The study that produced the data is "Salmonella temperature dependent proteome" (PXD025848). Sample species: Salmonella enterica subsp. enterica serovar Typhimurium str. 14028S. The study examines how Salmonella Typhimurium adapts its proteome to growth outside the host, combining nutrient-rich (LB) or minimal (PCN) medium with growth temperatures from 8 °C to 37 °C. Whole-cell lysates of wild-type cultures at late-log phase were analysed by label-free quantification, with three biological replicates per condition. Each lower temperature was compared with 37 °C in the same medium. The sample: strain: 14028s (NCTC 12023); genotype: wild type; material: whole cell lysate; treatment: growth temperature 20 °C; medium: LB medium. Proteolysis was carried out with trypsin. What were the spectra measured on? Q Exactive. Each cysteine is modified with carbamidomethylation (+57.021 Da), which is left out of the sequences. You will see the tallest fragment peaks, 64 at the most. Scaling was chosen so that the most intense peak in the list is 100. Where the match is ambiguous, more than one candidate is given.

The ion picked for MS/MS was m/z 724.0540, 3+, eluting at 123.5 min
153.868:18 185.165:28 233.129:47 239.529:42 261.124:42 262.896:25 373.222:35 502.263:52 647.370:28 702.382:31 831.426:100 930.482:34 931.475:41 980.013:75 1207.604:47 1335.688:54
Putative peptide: LVPYYTVKEFVESLETPR
Chance of being right: 90%
PTMs: none; Theoretical neutral mass: 2169.1358 Da; Bond coverage: 5 of 17; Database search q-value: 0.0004; Order not shown by the fragments: L1-F10, S13-L14, T16-R18
Assigned peaks: y7 = 831.426 | y4 = 502.263 | int. PY-CO = 233.129 | int. PY = 261.124 | y3 = 373.222 | y8 = 930.482 | y6 = 702.382 | a2 = 185.165